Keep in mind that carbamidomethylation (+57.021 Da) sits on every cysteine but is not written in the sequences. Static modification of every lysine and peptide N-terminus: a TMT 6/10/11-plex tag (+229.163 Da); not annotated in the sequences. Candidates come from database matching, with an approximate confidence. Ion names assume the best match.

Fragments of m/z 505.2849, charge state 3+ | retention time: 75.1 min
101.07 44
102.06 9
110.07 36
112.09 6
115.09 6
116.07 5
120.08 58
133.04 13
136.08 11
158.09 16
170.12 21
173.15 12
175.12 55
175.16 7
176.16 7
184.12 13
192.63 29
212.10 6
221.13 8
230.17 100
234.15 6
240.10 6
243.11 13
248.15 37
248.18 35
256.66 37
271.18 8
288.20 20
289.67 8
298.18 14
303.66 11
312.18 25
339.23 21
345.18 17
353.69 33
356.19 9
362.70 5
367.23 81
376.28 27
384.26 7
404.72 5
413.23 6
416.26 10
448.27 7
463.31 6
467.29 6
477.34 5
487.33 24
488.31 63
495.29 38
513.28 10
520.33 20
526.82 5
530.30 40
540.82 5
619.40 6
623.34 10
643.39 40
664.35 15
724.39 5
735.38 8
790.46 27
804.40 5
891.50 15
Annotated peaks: 175.12 is y1 +R | 288.20 is y2 +L | 416.26 is y3 +Q | 530.30 is y4 +N | 643.39 is y5 +L | 790.46 is y6 +F | 891.50 is y7 +T | 367.23 is b1 +H | 184.12 is b1^2 | 495.29 is b2 +Q | 248.15 is b2^2 | 623.34 is b3 +Q | 312.18 is b3^2 | 724.39 is b4 +T | 362.70 is b4^2 | 158.09 is y1-NH3 | 271.18 is y2-NH3 | 513.28 is y4-NH3 | 303.66 is b3-NH3^2 | 353.69 is b4-H2O^2 | 339.23 is a1 | 467.29 is a2 | 243.11 is int(NQ) | 356.19 is int(LNQ) | 101.07 is Q immonium | 110.07 is H immonium | 112.09 is R-NH3 immonium | 120.08 is F immonium | 230.17 is intact tag
Best match: HQQTFLNQLR
Confidence: secure
Molecular formula: C64[13C]4H109N20[15N]O18 | Theoretical neutral mass: 1512.8364 Da | Cleavages seen: 9 of 9 | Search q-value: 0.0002 | Source protein: Ubiquitin carboxyl-terminal hydrolase 25 (Usp25, P57080) | Residues: 16-25

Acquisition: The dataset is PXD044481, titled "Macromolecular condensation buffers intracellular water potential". The sample was sourced from Mus musculus. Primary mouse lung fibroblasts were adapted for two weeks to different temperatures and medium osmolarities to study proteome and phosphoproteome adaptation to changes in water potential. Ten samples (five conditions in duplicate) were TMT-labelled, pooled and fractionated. Experimental condition: material: primary lung fibroblasts; tmt channels: control, hypoosmotic, hyperosmotic, low temperature, high temperature (duplicates) mixed in one run. Proteins were digested with trypsin. Note that the data were acquired on Q Exactive with HCD fragmentation.